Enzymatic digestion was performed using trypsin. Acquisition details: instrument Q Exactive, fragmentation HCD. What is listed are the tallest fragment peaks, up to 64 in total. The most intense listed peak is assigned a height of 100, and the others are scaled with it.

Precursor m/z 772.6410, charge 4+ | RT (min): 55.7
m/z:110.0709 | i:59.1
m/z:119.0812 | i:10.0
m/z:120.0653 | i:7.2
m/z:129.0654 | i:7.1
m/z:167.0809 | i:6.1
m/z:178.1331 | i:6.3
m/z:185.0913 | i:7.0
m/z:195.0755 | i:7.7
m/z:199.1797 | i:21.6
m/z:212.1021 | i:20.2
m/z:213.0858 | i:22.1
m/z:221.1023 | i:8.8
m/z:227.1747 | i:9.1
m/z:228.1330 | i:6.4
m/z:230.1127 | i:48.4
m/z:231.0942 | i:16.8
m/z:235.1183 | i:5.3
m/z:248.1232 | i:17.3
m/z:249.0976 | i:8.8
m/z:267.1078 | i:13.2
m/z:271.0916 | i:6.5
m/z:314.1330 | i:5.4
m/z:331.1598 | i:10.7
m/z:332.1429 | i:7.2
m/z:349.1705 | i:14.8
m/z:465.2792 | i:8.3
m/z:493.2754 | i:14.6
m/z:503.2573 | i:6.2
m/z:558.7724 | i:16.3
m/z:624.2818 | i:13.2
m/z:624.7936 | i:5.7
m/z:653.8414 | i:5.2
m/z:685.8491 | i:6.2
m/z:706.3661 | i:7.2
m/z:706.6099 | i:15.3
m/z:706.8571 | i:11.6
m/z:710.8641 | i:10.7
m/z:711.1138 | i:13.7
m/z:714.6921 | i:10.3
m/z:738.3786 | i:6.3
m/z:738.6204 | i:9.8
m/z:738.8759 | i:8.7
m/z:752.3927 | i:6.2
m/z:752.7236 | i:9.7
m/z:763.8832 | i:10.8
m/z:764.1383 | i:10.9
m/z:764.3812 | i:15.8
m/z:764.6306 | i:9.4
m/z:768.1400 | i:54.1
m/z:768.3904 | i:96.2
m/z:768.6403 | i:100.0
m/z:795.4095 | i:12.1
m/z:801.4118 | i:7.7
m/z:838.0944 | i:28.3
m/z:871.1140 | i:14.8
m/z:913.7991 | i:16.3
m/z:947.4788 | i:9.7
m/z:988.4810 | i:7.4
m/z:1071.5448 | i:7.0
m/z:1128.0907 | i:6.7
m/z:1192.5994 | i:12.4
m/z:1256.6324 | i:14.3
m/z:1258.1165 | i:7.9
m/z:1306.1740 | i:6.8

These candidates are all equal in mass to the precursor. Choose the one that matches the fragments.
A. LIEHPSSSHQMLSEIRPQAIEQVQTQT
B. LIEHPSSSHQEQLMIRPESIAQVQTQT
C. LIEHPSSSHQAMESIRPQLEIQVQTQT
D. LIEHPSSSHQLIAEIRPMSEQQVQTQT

Choice A, LIEHPSSSHQMLSEIRPQAIEQVQTQT. The matched b and y ions number 20 for A, 17 for B, 18 for C and 17 for D.

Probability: 0.99
Fragment matches: 110.07 = H immonium, 120.07 = y1, 167.08 = internal PS-H2O, 185.09 = internal PS, 199.18 = a2, 227.17 = b2, 228.13 = internal QV, 230.11 = y2-H2O, 231.09 = y2-NH3, 235.12 = internal HP, 248.12 = y2, 249.10 = internal EH-H2O, 267.11 = internal EH, 331.16 = y3-H2O, 332.14 = y3-NH3, 349.17 = y3, 465.28 = a4, 493.28 = b4, 558.77 = b10++, 714.69 = b19+++, 752.39 = b20+++, 752.72 = b20+++ iso1, 764.38 = b7, 768.14 = parent-H2O++++, 768.39 = parent-NH3++++, 768.64 = parent-NH3++++ iso1, 795.41 = b21+++, 838.09 = b22+++, 871.11 = b23+++, 913.80 = b24+++, 947.48 = b25+++, 988.48 = b9, 1071.54 = b19++, 1128.09 = b20++, 1192.60 = b21++, 1256.63 = b22++, 1306.17 = b23++